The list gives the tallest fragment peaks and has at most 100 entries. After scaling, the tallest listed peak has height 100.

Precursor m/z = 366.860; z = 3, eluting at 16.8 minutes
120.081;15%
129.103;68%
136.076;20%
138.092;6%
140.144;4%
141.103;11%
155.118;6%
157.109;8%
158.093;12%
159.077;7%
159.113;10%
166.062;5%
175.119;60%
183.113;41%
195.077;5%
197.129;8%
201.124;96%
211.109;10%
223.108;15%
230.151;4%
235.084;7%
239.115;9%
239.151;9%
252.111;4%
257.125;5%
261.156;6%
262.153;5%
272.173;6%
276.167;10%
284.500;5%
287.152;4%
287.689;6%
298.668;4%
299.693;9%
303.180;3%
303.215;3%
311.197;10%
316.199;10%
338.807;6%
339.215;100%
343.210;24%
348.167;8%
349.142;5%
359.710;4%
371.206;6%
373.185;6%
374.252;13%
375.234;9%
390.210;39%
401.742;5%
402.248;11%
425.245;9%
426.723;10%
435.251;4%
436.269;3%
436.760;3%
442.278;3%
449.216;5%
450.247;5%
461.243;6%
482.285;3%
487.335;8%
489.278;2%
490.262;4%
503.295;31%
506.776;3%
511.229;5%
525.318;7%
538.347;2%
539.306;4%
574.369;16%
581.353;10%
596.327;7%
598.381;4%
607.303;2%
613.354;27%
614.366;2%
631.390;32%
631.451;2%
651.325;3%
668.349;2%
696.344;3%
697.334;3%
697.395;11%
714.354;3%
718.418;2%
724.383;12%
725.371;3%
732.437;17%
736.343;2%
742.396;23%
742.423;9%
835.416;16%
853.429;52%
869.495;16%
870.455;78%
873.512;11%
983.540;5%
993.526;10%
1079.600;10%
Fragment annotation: 201.124 a2, 870.455 y7, 175.119 y1, 613.354 y5, 343.210 y3, 742.396 y6, 158.093 y1-NH3, 724.383 y6-H2O, 426.723 y7-H2O^2, 211.109 b2-H2O, 157.109 y1-H2O, 596.327 y5-NH3, 983.540 y8, 298.668 y5-NH3^2, 725.371 y6-NH3, 482.285 y4-NH3
Assignment: DLQENRPAR 0.95
Modified residues: none | Formula: C44H75N17O16 | Intensity explained: 30% | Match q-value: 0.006 | Source protein: NUAK family SNF1-like kinase 1 (NUAK1, O60285) | Location: 587-595 | Protein's organism: Homo sapiens | Observed mass: 1097.558 Da

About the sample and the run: This sample is of Homo sapiens origin. Sample details: material: lung tumor tissue; clinical group: non-small cell lung carcinoma; extract: MHC class I immunoprecipitation (W6/32), eluted peptides. These are peptides measured without any protease digest. Measured on orbitrap.